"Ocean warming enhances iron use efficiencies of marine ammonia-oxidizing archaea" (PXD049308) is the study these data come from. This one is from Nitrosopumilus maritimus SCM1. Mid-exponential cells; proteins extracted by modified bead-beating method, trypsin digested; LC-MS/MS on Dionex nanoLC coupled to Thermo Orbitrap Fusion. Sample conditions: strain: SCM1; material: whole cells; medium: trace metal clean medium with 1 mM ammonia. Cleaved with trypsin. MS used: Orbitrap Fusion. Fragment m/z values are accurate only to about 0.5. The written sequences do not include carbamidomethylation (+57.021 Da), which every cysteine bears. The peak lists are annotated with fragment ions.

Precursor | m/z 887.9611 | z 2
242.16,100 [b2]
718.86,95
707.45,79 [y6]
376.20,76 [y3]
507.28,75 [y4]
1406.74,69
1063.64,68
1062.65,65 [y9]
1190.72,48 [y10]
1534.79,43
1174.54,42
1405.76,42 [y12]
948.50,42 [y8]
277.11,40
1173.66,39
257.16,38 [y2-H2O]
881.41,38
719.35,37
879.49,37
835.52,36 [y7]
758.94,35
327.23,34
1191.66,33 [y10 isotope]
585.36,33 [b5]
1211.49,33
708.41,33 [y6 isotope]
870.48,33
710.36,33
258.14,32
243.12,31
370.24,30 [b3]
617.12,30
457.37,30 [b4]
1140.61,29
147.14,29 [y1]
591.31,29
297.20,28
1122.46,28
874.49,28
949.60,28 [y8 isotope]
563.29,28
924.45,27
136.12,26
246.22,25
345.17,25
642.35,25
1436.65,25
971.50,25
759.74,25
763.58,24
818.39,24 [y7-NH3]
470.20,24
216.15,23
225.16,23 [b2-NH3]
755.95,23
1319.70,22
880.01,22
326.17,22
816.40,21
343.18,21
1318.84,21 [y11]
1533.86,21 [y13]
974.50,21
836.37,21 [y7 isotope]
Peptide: LQQSQQNLQSIMTQK [very high]
Precursor mass error: +1.9 ppm | Share of listed intensity explained: 40% | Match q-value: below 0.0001 | Observed mass: 1773.908 Da | Residues whose order the peaks leave open: L1-Q2, S10-I11, T13-Q14